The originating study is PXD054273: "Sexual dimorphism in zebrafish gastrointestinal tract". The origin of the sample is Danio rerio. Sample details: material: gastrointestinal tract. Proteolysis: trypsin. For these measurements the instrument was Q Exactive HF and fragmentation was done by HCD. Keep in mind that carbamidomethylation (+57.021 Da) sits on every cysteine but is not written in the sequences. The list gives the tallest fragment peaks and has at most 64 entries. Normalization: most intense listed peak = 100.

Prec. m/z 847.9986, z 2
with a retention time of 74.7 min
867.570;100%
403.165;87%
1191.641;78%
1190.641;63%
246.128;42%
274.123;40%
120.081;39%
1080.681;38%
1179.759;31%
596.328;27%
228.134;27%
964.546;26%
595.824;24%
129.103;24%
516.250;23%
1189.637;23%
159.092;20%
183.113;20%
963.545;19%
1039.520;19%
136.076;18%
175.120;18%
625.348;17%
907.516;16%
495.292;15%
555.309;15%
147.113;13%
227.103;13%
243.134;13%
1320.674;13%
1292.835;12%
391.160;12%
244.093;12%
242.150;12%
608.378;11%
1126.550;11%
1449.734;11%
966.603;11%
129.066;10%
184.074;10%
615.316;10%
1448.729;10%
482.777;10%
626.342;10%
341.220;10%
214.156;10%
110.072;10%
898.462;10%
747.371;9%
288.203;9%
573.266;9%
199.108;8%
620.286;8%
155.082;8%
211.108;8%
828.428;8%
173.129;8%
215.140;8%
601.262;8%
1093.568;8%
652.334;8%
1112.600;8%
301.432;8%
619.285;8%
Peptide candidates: {"CLEIVNVPGLNIILK": "90%"}
Molecular formula: C77H135N19O21S
Monoisotopic mass: 1693.9801 Da
Precursor mass error: +1.5 ppm
Matched intensity: 37%
Organism: Danio rerio
Fragment matches:
  147.113 y1
  867.570 y8
  1080.681 y10
  1179.759 y11
  1292.835 y12
  274.123 b2
  403.165 b3
  516.250 b4
  615.316 b5
  828.428 b7
  129.103 y1-H2O
  246.128 a2
  341.220 internal-LNI
  495.292 internal-PGLNI
  608.378 internal-PGLNII